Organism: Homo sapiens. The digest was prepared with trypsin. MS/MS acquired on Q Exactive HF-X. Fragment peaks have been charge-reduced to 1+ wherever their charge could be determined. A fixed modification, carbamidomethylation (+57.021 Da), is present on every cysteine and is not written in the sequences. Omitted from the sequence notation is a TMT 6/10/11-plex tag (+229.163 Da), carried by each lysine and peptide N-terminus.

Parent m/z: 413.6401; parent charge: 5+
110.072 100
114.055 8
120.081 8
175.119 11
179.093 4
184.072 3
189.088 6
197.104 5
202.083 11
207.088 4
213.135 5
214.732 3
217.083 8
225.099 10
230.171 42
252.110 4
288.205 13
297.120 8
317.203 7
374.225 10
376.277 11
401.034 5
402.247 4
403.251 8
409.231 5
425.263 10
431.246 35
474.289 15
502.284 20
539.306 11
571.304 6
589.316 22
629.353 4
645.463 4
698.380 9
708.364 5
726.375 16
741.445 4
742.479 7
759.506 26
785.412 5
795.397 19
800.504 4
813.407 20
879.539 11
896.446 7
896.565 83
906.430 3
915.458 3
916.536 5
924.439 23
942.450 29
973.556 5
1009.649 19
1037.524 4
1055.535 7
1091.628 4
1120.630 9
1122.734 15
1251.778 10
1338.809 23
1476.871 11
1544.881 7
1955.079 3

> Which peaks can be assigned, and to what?
376.277 -> y1, 645.463 -> y3, 759.506 -> y4, 896.565 -> y5, 1009.649 -> y6, 1122.734 -> y7, 1251.778 -> y8, 1338.809 -> y9, 317.203 -> b1, 374.225 -> b2, 431.246 -> b3, 502.284 -> b4, 589.316 -> b5, 726.375 -> b6, 813.407 -> b7, 942.450 -> b8, 1055.535 -> b9, 742.479 -> y4-NH3, 879.539 -> y5-NH3, 1544.881 -> y11-H2O, 571.304 -> b5-H2O, 708.364 -> b6-H2O, 795.397 -> b7-H2O, 924.439 -> b8-H2O, 1037.524 -> b9-H2O, 403.251 -> a3, 474.289 -> a4, 698.380 -> a6, 785.412 -> a7, 189.088 -> int. SE-CO, 197.104 -> int. SH-CO, 207.088 -> int. SH-H2O, 217.083 -> int. SE, 225.099 -> int. SH, 252.110 -> int. HN, 110.072 -> immonium H, 230.171 -> intact tag

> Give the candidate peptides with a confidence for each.
#1 SGGASHSELIHNLRK [almost certain, 99%]

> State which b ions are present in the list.
b1, b2, b3, b4, b5, b6, b7, b8 and b9.

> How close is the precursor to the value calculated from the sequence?
The calculated m/z comes out at 413.6401, for an error of 0.0 ppm.

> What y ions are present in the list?
y1, y3, y4, y5, y6, y7, y8 and y9.

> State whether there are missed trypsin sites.
After R14; 1 in total.